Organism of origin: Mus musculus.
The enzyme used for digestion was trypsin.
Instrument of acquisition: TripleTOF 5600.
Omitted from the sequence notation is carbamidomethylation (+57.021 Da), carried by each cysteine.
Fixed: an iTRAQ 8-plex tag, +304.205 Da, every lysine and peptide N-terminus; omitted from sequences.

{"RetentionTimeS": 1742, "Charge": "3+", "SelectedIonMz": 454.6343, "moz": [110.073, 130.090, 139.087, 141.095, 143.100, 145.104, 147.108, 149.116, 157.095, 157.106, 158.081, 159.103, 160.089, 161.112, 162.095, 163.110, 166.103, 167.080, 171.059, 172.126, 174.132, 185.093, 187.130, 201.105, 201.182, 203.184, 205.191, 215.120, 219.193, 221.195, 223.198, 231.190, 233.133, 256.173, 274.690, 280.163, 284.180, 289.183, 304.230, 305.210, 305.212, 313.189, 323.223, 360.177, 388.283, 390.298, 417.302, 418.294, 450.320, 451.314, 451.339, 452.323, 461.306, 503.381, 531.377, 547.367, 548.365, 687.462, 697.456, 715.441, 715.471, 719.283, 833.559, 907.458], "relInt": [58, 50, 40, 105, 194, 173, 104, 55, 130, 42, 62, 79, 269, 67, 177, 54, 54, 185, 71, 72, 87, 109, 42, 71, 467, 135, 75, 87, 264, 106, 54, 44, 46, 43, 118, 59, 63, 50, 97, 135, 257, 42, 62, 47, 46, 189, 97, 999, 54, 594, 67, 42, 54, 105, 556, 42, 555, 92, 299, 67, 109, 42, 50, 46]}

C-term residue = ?
Lysine, K.

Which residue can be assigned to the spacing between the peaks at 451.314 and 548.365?
They sit 97.051 apart, and that matches proline (P) (residue mass 97.053).

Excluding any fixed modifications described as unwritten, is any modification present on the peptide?
None.

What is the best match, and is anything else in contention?
ILPSVPK
Posterior probability: 98%

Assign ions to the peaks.
451.31 y1, 548.37 y2, 274.69 y2 2+, 418.29 b1, 531.38 b2, 715.47 b4, 697.46 b4-H2O, 390.30 a1, 503.38 a2, 687.46 a4, 157.10 int PS-CO, 167.08 int PS-H2O, 185.09 int PS, 305.21 whole tag